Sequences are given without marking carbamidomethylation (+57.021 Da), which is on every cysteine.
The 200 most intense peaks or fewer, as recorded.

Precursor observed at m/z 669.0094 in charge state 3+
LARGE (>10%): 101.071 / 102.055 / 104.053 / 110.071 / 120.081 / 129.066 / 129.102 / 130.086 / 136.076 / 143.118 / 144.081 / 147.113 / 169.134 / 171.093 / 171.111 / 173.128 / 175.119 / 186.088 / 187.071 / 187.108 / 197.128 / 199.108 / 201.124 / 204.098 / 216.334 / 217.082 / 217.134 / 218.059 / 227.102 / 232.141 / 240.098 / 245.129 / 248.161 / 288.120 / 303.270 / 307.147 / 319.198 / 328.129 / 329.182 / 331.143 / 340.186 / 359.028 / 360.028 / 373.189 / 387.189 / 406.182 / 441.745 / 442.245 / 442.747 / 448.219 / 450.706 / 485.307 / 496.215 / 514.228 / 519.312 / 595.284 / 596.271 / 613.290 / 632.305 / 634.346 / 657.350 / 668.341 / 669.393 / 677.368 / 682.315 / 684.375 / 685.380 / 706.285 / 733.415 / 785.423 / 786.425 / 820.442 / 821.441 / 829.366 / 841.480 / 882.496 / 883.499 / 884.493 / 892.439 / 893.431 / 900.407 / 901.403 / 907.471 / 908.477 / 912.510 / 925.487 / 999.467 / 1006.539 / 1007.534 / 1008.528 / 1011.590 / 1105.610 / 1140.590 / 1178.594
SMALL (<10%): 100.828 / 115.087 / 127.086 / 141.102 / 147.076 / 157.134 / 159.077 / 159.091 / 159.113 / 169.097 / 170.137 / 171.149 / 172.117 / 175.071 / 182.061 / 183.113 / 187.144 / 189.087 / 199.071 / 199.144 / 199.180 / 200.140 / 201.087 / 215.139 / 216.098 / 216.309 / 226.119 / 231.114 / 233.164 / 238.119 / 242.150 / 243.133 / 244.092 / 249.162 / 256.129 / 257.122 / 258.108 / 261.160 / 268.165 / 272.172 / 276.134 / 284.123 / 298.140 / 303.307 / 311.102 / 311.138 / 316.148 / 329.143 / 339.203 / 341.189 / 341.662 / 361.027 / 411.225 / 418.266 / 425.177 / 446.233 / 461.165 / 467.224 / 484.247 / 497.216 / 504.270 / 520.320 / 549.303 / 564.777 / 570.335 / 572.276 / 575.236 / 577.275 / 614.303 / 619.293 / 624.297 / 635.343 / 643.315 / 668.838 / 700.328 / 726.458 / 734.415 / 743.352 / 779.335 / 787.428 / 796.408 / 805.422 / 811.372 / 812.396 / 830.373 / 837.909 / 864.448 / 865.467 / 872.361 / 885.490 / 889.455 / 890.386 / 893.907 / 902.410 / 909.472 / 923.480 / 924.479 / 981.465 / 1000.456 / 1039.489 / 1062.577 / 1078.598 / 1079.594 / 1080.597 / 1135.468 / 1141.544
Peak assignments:
147.113: y1
248.161: y2
319.198: y3
418.266: y4
519.312: y5
634.346: y6
733.415: y7
820.442: y8
907.471: y9
1006.539: y10
1105.610: y11
258.108: b2
329.143: b3
514.228: b5
613.290: b6
700.328: b7
829.366: b8
900.407: b9
999.467: b10
129.102: y1-H2O
130.086: y1-NH3
201.124: y4-NH3^2
889.455: y9-H2O
240.098: b2-H2O
311.138: b3-H2O
425.177: b4-H2O
496.215: b5-H2O
595.284: b6-H2O
596.271: b6-NH3
682.315: b7-H2O
981.465: b10-H2O
102.055: a1
257.122: int ANA
288.120: int SEA
298.140: int VSE-H2O
316.148: int VSE
387.189: int AVSE
101.071: imm(Q)
497.216: b5-H2O+i
520.320: y5+i
734.415: y7+i
821.441: y8+i
830.373: b8+i
901.403: b9+i
902.410: b9+2i
908.477: y9+i
909.472: y9+2i
1007.534: y10+i
Call: EQANAVSEAVVSSVN[Deamidated]TVATK
Confidence: very strong
Modifications: deamidation on N15
Precursor mass error: +2.6 ppm
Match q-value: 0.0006
Measured neutral mass: 2004.006 Da

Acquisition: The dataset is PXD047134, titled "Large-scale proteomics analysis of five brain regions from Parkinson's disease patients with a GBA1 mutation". Biological source: Homo sapiens. The sample: material: brain tissue; clinical group: control. For digestion, trypsin was used. Instrument = Q Exactive HF; fragmentation = HCD.